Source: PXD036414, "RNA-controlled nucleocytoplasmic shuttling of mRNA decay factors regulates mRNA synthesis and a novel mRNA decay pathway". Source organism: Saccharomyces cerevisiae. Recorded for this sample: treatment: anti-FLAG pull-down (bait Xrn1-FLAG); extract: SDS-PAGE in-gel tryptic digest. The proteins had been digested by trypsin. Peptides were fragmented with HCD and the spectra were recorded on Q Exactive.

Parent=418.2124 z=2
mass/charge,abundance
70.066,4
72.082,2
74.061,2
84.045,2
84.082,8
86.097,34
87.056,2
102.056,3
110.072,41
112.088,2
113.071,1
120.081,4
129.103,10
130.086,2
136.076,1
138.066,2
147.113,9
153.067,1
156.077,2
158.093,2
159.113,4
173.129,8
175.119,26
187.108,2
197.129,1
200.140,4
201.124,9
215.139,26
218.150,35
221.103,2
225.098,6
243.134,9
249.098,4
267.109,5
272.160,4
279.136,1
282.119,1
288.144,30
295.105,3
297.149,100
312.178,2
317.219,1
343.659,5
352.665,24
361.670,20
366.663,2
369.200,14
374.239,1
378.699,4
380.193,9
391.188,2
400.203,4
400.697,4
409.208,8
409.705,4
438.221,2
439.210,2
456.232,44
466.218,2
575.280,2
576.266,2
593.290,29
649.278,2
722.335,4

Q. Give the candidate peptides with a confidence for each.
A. LEHSGHR
Confidence: very strong

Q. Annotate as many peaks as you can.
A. 84.05 Imm-E-H2O, 86.10 Imm-L/I, 102.06 Imm-E, 110.07 Imm-H, 112.09 Imm-R-NH3, 158.09 y(1)-NH3, 175.12 y(1), 215.14 a(2), 225.10 internal HS, 243.13 b(2), 249.10 internal EH-H2O, 267.11 internal EH, 282.12 internal HSG, 288.14 y(5)-H2O++, 297.15 y(5)++, 312.18 y(2), 352.67 y(6)-H2O++, 361.67 y(6)++, 369.20 y(3), 380.19 b(3), 409.21 p-H2O++, 438.22 y(4)-H2O, 439.21 y(4)-NH3, 456.23 y(4), 575.28 y(5)-H2O, 576.27 y(5)-NH3, 593.29 y(5), 722.34 y(6)